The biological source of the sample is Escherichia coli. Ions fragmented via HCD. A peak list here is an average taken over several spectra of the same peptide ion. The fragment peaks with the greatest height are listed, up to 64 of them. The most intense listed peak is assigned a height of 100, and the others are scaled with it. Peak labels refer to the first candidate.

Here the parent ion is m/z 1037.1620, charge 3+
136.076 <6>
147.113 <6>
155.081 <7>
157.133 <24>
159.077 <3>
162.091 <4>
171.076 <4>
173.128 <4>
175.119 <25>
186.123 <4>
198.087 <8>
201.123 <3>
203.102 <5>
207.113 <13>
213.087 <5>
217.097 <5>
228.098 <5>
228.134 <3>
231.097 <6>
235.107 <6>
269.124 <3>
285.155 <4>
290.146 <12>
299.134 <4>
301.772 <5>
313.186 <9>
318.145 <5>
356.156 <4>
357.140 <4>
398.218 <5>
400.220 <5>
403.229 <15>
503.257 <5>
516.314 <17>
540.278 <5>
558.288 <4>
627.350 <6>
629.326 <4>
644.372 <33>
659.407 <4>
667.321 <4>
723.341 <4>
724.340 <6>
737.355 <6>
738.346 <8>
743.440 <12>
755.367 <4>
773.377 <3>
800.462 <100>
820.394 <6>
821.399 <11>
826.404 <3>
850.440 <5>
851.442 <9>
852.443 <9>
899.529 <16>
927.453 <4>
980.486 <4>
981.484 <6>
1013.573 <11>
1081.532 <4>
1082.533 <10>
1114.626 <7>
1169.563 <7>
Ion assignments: y1 175.119, y2 290.146, y3 403.229, y4 516.314, y5 644.372, y6 743.440, y7 800.462, y8 899.529, y9 1013.573, y10 1114.626, y5-NH3 627.350, a2 157.133, int VQ 228.134, int GVQ 285.155, int ALQ 313.186, int ALQS 400.220
Ranking:
1. AIDAGHTNVLALQSS(ph)AAGS(ph)ATNVGVQILDR | 20%
2. AIDAGHT(ph)NVLALQSSAAGS(ph)ATNVGVQILDR | 20%
3. AIDAGHTNVLALQS(ph)SAAGS(ph)ATNVGVQILDR | 20%
4. AIDAGHT(ph)NVLALQS(ph)SAAGSATNVGVQILDR | 10%
5. something unlisted | 30%
Positional isomers that this scan does not fully resolve.